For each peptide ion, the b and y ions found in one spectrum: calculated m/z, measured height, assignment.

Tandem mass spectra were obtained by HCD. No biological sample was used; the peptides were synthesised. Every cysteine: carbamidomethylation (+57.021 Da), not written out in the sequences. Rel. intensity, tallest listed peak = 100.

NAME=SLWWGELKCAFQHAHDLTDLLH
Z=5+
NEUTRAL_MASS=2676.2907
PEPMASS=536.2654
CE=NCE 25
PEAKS
156.077:38 (y1)
201.123:35 (b2)
269.161:4 (y2)
299.663:3 (y5++)
382.245:5 (y3)
387.203:4 (b3)
482.248:5 (y8++)
497.272:8 (y4)
517.767:5 (y9++)
559.932:6 (y14+++)
586.296:8 (y10++)
598.320:19 (y5)
602.630:3 (y15+++)
616.300:36 (b10++)
640.325:12 (y16+++)
650.326:5 (y11++)
656.305:2 (b16+++)
683.339:3 (y17+++)
702.346:100 (y18+++)
711.404:2 (y6)
723.860:5 (y12++)
759.378:8 (y13++)
764.372:54 (y19+++)
766.025:4 (b19+++)
826.399:5 (y20+++)
826.430:5 (y7)
839.394:10 (y14++)
903.441:3 (y15++)
963.489:3 (y8)

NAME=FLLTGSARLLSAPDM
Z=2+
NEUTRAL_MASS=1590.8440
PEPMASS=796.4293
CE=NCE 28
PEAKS
150.058:1 (y1)
261.160:36 (b2)
265.085:6 (y2)
362.138:100 (y3)
374.244:8 (b3)
423.745:1 (b8++)
433.175:13 (y4)
475.292:4 (b4)
480.287:1 (b9++)
520.207:4 (y5)
532.313:1 (b5)
536.829:1 (b10++)
580.345:1 (b11++)
609.811:1 (y12++)
615.864:1 (b12++)
619.345:1 (b6)
633.291:1 (y6)
664.390:1 (b13++)
666.353:2 (y13++)
721.904:1 (b14++)
746.375:1 (y7)
846.483:2 (b8)
902.476:3 (y8)
959.567:3 (b9)
973.514:3 (y9)
1060.546:5 (y10)
1072.651:17 (b10)
1117.567:16 (y11)
1159.683:10 (b11)
1218.615:22 (y12)
1230.720:44 (b12)
1331.699:13 (y13)
1442.800:1 (b14)
1444.783:1 (y14)

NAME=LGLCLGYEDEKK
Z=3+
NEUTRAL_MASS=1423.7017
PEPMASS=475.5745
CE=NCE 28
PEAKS
147.113:23 (y1)
171.113:18 (b2)
275.208:7 (y2)
404.250:6 (y3)
406.195:7 (y6++)
434.706:7 (y7++)
444.228:13 (b4)
491.248:14 (y8++)
519.277:14 (y4)
571.263:41 (y9++)
614.333:8 (b6)
627.805:25 (y10++)
648.320:22 (y5)
656.316:100 (y11++)
811.383:9 (y6)
868.405:35 (y7)
981.489:13 (y8)
1141.519:5 (y9)

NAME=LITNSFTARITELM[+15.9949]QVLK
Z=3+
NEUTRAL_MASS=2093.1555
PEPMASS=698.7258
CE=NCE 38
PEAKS
147.113:95 (y1)
227.175:100 (b2)
260.197:100 (y2)
328.223:13 (b3)
359.265:23 (y3)
487.324:11 (y4)
634.359:6 (y5)
709.905:12 (y12++)
747.443:6 (y6)
783.440:12 (y13++)
826.956:15 (y14++)
876.486:5 (y7)
883.977:7 (y15++)
934.501:51 (y16++)

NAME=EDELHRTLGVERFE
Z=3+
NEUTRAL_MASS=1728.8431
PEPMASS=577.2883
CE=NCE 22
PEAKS
148.060:100 (y1)
374.119:18 (b3)
441.209:18 (b7++)
497.751:41 (b8++)
553.801:35 (y9++)
580.273:12 (y4)
622.331:71 (y10++)
678.873:32 (y11++)
736.362:60 (y6)
743.394:18 (y12++)
800.908:12 (y13++)

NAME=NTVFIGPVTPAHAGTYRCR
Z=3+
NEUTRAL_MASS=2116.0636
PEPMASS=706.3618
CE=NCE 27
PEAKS
175.119:1 (y1)
216.098:11 (b2)
315.166:15 (b3)
462.235:9 (b4)
575.319:2 (b5)
594.788:5 (y10++)
632.340:2 (b6)
645.312:3 (y11++)
694.846:1 (y12++)
743.373:38 (y13++)
771.883:100 (y14++)
828.425:46 (y15++)
901.960:68 (y16++)
951.494:15 (y17++)
1188.569:1 (y10)

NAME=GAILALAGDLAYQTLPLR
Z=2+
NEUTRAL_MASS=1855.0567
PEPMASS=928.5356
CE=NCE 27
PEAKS
242.150:35 (b3)
385.256:88 (y3)
426.271:67 (b5)
498.340:18 (y4)
539.355:26 (b6)
610.392:33 (b7)
667.414:17 (b8)
727.446:20 (y6)
890.509:26 (y7)
961.547:40 (y8)
1074.631:16 (y9)
1189.658:19 (y10)
1246.679:100 (y11)
1317.716:72 (y12)
1430.800:26 (y13)

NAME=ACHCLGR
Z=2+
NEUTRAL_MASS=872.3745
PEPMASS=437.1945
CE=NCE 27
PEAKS
175.119:18 (y1)
232.075:11 (b2)
232.140:7 (y2)
321.661:100 (y5++)
345.224:8 (y3)
369.134:6 (b3)
401.676:59 (y6++)
505.255:40 (y4)
642.314:72 (y5)